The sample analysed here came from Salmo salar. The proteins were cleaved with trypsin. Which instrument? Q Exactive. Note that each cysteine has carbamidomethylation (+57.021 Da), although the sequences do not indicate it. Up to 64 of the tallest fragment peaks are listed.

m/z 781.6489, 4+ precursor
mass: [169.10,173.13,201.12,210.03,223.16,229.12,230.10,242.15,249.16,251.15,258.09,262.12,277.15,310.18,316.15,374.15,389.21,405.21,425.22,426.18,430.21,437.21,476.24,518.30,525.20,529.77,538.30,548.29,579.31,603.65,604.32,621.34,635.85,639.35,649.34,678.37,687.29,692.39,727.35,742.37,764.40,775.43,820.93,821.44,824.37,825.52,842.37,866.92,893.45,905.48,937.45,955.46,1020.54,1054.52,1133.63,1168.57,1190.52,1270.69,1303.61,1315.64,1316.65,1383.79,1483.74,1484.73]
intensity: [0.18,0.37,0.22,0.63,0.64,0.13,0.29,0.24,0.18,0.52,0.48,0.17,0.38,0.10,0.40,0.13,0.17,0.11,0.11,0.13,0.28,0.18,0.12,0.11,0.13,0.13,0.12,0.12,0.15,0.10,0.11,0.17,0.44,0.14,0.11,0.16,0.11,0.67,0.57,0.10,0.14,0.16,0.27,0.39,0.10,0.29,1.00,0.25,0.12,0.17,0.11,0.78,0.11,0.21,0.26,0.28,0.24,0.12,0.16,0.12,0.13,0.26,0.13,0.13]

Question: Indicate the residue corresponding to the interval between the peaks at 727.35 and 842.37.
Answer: gap=115.02; residue=asparagine (N) with deamidation; residue mass=115.03

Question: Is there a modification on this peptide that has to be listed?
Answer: Yes. Reportable: deamidation on N22.

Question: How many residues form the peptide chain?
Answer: Peptide length = 30 residues.

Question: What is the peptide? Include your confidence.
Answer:
1. HIADLAGHKDVILPCPAFNVIN(deam)GGSHAGNK, probability 99%

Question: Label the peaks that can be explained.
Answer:
m/z 169.10: internal-PA
m/z 201.12: internal-DL-CO
m/z 223.16: a2
m/z 229.12: internal-DL
m/z 230.10: internal-PC-CO
m/z 242.15: internal-LAG
m/z 251.15: b2
m/z 258.09: internal-PC
m/z 262.12: internal-FN
m/z 389.21: y4
m/z 426.18: internal-PCPA
m/z 430.21: internal-PAFN
m/z 437.21: b4
m/z 529.77: b10++
m/z 579.31: b11++
m/z 603.65: b17+++
m/z 621.34: b6
m/z 635.85: b12++
m/z 687.29: internal-PCPAFN
m/z 692.39: b13++
m/z 727.35: y8
m/z 742.37: y15++
m/z 820.93: b15++
m/z 821.44: b15++ isotope
m/z 824.37: y9-H2O
m/z 842.37: y9
m/z 937.45: y10-H2O
m/z 955.46: y10
m/z 1054.52: y11
m/z 1168.57: y12
m/z 1270.69: b12
m/z 1315.64: y13
m/z 1316.65: y13 isotope
m/z 1483.74: y15
m/z 1484.73: y15 isotope

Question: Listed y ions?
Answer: y4, y8, y9, y10, y11, y12, y13 and y15.

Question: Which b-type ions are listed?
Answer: b2, b4, b6, b10, b11, b12, b13, b15 and b17.

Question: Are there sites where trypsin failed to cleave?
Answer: The sequence shows 1: after K9.